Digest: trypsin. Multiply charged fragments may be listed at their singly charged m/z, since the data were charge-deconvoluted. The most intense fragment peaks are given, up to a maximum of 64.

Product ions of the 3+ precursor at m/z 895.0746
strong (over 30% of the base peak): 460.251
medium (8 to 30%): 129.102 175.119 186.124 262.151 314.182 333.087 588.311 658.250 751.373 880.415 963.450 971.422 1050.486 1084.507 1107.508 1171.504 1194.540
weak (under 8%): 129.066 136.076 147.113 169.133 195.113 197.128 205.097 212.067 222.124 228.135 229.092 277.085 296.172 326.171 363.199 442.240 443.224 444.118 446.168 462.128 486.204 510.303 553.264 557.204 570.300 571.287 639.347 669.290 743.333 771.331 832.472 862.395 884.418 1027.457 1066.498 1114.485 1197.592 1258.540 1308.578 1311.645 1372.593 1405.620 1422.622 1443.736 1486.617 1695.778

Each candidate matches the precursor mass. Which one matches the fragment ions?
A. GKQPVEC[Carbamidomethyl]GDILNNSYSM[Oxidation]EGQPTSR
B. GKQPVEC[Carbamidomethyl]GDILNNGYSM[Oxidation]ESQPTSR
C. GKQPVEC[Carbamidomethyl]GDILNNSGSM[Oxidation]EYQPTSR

The answer is C. b and y ions matched: 17 for A, 16 for B and 20 for C.

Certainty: 0.99
Fragment matches: 136.08: imm(Y) | 169.13: internal PV-CO | 175.12: y1 | 186.12: b2 | 197.13: internal PV | 228.14: internal LN | 229.09: internal NN | 262.15: y2 | 277.09: internal M[Oxidation]E | 296.17: b3-H2O | 314.18: b3 | 326.17: internal PVE | 333.09: internal C[Carbamidomethyl]GD | 363.20: y3 | 442.24: y4-H2O | 443.22: y4-NH3 | 446.17: internal VEC[Carbamidomethyl]G | 460.25: y4 | 462.13: internal EC[Carbamidomethyl]GD | 486.20: internal PVEC[Carbamidomethyl] | 510.30: b5 | 570.30: y5-H2O | 571.29: y5-NH3 | 588.31: y5 | 639.35: b6 | 658.25: internal PVEC[Carbamidomethyl]GD | 751.37: y6 | 880.42: y7 | 963.45: y8-CH4SO | 971.42: b9 | 1027.46: y8 | 1050.49: y9-CH4SO | 1066.50: b10-H2O | 1084.51: b10 | 1107.51: y10-CH4SO | 1114.49: y9 | 1171.50: y10 | 1194.54: y11-CH4SO | 1197.59: b11 | 1258.54: y11 | 1308.58: y12-CH4SO | 1311.65: b12 | 1422.62: y13-CH4SO | 1486.62: y13 | 1695.78: y15-NH3